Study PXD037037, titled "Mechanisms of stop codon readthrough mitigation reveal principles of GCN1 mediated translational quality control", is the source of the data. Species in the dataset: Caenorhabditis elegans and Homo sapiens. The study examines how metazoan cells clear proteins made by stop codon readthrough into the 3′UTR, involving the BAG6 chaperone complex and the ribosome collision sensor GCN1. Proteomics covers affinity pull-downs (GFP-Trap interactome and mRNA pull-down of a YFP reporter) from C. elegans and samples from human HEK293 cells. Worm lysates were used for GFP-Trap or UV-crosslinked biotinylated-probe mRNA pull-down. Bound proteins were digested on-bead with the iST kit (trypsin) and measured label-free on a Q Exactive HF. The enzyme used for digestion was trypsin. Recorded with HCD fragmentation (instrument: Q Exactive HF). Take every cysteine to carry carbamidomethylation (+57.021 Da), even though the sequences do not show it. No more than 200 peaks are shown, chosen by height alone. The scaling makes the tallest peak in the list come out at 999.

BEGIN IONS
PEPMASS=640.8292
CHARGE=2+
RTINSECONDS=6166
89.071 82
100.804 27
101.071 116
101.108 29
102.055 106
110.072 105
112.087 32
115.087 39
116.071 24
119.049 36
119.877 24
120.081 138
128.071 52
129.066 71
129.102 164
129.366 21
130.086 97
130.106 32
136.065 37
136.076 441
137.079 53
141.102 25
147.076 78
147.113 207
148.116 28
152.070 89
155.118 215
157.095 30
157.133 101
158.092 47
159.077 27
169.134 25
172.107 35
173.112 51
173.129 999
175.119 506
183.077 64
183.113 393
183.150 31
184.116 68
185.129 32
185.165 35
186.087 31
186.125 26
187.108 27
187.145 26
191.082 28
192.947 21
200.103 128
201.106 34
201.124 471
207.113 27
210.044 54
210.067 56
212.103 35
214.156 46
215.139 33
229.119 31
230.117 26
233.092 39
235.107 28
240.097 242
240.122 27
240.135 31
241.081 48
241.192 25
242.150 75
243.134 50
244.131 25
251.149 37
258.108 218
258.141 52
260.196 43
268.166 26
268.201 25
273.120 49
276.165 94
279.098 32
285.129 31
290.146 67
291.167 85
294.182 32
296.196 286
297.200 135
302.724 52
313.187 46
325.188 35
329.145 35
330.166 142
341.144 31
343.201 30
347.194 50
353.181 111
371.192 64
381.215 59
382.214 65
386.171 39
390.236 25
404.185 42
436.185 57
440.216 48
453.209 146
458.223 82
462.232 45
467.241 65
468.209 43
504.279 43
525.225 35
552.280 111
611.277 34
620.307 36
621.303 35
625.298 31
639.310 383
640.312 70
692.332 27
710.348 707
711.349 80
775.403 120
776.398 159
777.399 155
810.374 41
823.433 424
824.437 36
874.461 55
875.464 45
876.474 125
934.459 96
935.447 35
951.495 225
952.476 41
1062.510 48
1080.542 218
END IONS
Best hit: SLEQLASVYDR, probability 0.50; SIEQLASVYDR, probability 0.50
I/L variants: identical fragment masses.
Measured neutral mass: 1279.644 Da
Marked peaks, taking the likeliest candidate:
ion	m/z
imm Q	101.071
imm E	102.055
imm R-NH3	112.087
imm Y	136.076
imm Y isotope	137.079
int LA-CO	157.133
y1-NH3	158.092
int AS	159.077
a2	173.129
y1	175.119
b2-H2O	183.113
b2-H2O isotope	184.116
int LA	185.129
int SV	187.108
b2	201.124
int QL-CO	214.156
int LE-CO	215.139
int EQ-H2O	240.097
int QL	242.150
int LE	243.134
int EQ	258.108
y2-NH3	273.120
int YD	279.098
y2	290.146
int QLA	313.187
b3	330.166
int LEQ-H2O	353.181
int LEQ	371.192
y3-NH3	436.185
b4-H2O	440.216
y3	453.209
b4	458.223
y8-H2O 2+	467.241
y4	552.280
y5-H2O	621.303
y6-H2O	692.332
y6	710.348
y6 isotope	711.349
y7	823.433
y7 isotope	824.437
y8-NH3	934.459
y8	951.495
y9	1080.542